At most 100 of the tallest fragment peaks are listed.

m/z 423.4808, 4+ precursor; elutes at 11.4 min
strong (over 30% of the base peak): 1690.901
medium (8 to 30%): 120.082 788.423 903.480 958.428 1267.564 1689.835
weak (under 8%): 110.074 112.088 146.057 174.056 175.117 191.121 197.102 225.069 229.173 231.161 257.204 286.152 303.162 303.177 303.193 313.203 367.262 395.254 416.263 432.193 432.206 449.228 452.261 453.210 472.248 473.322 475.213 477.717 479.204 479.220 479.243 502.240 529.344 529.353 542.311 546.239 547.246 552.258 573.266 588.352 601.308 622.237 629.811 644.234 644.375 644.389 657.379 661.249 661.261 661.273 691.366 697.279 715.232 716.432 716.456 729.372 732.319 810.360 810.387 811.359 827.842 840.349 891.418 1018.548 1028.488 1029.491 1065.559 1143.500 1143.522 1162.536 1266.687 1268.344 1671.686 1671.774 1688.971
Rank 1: RRVFNDCRDIIQR - confident, 99%
Modifications: none; Precursor error: +5.6 ppm; Share of listed intensity explained: 50%; Cleavages seen: 9 of 12; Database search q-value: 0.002; Observed mass: 1689.894 Da; Order not fixed by the main ion series: V3-N5
Peak labels:
175.117 → y_1+
303.177 → y_2+
416.263 → y_3+
529.344 → y_4+
644.375 → y_5+
903.480 → y_7+
452.261 → y_7++
1018.548 → y_8+
313.203 → b_2+
788.423 → b_6+
891.418 → b_7+
1162.536 → b_9+
286.152 → y_2-NH3+
395.254 → b_3-NH3+
542.311 → b_4-NH3+
1029.491 → b_8-H2O+
573.266 → b_9-NH3++
629.811 → b_10-NH3++
1690.901 → parent+
112.088 → immonium R-NH3
120.082 → immonium F

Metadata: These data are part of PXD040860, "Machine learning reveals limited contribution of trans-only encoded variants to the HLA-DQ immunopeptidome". The biological material was derived from Homo sapiens. Recorded for this sample: run type: fraction series; strain: IHW09063; material: HLA-homozygous B lymphoblastoid cells; medium: RPMI with 15% fetal bovine serum and sodium pyruvate; extract: HLA-DQ-bound peptides (SPVL3 antibody affinity eluate); fraction: RP-HPLC fraction 19. Which protease was used? None; the peptides were measured undigested. The spectra were recorded on TripleTOF 5600.